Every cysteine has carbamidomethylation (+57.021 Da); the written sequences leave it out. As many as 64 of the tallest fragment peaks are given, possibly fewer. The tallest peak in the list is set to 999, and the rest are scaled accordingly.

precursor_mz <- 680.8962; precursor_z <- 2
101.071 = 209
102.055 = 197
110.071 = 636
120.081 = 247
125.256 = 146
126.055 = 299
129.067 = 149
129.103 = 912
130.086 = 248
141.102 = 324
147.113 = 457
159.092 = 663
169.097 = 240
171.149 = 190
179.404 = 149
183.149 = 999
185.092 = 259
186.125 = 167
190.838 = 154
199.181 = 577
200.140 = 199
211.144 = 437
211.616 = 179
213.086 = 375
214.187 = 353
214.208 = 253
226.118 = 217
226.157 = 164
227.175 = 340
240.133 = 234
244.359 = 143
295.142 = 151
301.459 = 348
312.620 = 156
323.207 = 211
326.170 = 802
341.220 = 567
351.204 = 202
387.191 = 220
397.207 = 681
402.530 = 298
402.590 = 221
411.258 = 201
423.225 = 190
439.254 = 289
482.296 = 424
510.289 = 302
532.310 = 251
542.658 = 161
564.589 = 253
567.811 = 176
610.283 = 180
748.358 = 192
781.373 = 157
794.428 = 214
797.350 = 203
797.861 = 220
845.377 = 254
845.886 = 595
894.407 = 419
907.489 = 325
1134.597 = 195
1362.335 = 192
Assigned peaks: 101.071 Imm-Q, 102.055 Imm-E, 120.081 Imm-F, 129.103 y1-H2O, 130.086 y1-NH3, 147.113 y1, 199.181 a2, 227.175 b2, 323.207 b3-H2O, 341.220 b3, 423.225 y3, 567.811 y9²⁺, 907.489 y7
Match: LLNLLQKDEFK (confident)
Mods: none | Chemical formula: C63H105N15O18 | Calculated mass: 1359.7762 Da | Explained intensity: 24% | Bond coverage: 5 of 10 | Precursor neutral mass: 1359.778 Da | Stretches of unproven order: L5-D8, E9-F10

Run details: The sample under study is from Sus scrofa domesticus. The peptides come from proteins digested with trypsin. Spectra from Q Exactive HF, fragmentation method HCD.